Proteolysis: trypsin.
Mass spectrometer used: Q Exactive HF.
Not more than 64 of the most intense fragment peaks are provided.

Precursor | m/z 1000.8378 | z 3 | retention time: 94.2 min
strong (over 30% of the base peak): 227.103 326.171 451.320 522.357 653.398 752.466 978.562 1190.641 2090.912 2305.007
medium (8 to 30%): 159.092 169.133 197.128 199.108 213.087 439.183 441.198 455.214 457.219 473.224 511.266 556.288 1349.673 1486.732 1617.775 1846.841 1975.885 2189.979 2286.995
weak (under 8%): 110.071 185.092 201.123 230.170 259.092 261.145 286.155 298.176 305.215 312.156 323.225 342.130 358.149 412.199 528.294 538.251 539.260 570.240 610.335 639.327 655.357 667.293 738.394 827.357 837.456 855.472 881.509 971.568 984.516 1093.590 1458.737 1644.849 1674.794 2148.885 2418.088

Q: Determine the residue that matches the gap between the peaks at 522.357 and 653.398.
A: Observed 131.041, residue mass 131.040, matched to methionine (M).

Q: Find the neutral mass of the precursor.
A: Result 2999.492 Da; calc: (m/z − 1.00728) × 3.

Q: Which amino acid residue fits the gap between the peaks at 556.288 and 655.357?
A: Delta = 99.069; match: valine (V) (residue mass 99.068).

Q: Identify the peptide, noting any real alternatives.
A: VWGNVVTVEWADPVEEPDPEVMAK[+304.2071]
P(correct): 0.99

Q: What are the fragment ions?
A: 159.092 -> Imm-W, 169.133 -> internal-PV-CO, 185.092 -> internal-DP-CO, 197.128 -> internal-PV, 199.108 -> internal-EP-CO, 201.123 -> internal-VT, 213.087 -> internal-DP, 227.103 -> internal-EP, 259.092 -> internal-EE, 286.155 -> b2, 305.215 -> cleaved tag, 312.156 -> internal-DPV, 326.171 -> internal-PVE, 342.130 -> internal-EPD, 358.149 -> internal-WGN, 439.183 -> internal-EPDP, 441.198 -> internal-DPVE, 451.320 -> y1, 455.214 -> internal-PVEE, 457.219 -> b4, 522.357 -> y2, 528.294 -> a5, 538.251 -> internal-PDPEV, 539.260 -> b5-NH3, 556.288 -> b5, 653.398 -> y3, 655.357 -> b6, 667.293 -> internal-PVEEPD, 738.394 -> b7-H2O, 752.466 -> y4, 837.456 -> b8-H2O, 855.472 -> b8, 881.509 -> y5, 978.562 -> y6, 984.516 -> b9, 1093.590 -> y7, 1190.641 -> y8, 1349.673 -> y22-NH3++, 1644.849 -> y12

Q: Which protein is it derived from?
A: Heterogeneous nuclear ribonucleoprotein Q (Hnrnpr, Q566E4), residues 316 to 339; number of other genes with the same peptide: 3.

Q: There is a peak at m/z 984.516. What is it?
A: The identity of the m/z 984.516 peak is b9: the first 9 residues (VWGNVVTVE), charge 1+.